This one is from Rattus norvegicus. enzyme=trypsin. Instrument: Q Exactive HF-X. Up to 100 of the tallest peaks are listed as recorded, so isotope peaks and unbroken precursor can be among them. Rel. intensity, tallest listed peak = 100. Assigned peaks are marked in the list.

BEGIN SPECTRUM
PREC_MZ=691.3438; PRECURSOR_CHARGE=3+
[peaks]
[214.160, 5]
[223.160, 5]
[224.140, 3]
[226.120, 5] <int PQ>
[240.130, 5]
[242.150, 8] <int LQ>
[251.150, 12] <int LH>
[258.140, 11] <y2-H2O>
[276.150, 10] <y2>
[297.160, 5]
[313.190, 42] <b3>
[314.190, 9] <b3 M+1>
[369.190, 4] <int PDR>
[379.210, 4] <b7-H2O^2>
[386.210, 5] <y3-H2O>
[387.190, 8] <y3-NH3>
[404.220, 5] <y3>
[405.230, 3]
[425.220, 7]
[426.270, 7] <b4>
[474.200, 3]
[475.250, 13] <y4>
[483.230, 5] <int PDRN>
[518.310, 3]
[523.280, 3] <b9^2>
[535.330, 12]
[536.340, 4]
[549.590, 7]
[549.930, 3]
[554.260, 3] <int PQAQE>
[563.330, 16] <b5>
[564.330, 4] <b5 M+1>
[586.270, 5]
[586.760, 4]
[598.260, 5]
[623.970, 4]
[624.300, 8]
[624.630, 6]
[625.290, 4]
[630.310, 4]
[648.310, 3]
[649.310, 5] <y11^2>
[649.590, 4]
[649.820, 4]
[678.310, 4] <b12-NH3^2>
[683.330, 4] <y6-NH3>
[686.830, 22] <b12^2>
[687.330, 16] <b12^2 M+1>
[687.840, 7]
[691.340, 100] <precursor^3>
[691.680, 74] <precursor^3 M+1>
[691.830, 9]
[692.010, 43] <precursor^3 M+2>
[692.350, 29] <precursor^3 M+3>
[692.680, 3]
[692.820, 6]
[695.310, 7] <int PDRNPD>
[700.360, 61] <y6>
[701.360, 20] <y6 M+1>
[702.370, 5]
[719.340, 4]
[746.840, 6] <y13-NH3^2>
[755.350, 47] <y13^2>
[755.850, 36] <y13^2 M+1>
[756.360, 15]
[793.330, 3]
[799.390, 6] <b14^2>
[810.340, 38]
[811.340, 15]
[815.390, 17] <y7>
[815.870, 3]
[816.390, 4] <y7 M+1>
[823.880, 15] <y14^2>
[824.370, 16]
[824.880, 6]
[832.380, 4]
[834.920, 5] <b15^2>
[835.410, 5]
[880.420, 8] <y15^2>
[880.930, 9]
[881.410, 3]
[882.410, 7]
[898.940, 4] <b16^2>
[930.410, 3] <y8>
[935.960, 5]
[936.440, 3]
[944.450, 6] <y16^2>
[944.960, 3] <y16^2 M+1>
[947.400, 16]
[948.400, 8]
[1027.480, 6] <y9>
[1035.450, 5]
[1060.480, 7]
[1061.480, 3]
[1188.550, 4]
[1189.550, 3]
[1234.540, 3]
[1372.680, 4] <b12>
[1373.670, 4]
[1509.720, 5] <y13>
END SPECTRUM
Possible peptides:
- ALQLHPDRNPDDPQAQEK | very high, 99%
Formula: C87H138N28O31
Monoisotopic mass: 2071.0083 Da
Error: +0.6 ppm
Bond coverage: 12 of 17
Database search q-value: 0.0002
Protein match: DnaJ homolog subfamily B member 11 (Dnajb11, Q6TUG0)
Precursor neutral mass: 2071.010 Da
Cleavage: one end was not made by the enzyme
Residues whose order the peaks leave open: A1-L2, P6-D7, R8-N9, P13-Q14, E17-K18